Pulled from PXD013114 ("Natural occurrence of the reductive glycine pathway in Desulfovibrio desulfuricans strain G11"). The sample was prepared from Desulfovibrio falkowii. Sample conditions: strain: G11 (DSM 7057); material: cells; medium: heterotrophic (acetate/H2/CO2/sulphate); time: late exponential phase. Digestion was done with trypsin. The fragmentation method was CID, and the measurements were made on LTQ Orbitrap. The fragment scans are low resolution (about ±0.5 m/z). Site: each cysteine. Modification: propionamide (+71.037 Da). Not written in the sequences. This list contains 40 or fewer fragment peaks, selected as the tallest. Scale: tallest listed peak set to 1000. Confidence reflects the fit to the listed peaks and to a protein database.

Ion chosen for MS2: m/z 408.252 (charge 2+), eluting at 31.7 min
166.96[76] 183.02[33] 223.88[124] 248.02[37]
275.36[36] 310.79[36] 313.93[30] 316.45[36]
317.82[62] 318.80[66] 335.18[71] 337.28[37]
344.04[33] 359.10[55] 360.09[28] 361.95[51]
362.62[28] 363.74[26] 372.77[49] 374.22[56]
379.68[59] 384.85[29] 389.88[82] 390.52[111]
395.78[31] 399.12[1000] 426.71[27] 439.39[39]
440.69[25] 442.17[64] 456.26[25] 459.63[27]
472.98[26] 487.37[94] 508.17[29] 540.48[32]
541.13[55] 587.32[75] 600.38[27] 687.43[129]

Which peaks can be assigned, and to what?
374.22 → y4
487.37 → y5 +L
600.38 → y6 +I
687.43 → y7 +S
442.17 → b5
399.12 → prec-H2O++

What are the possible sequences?
- GASILVGAK: 99%

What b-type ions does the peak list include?
b5.

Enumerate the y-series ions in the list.
y4, y5, y6 and y7.

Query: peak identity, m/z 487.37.
m/z 487.37 is y5: the last 5 residues (LVGAK), charge 1+.

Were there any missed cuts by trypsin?
Missed sites: 0.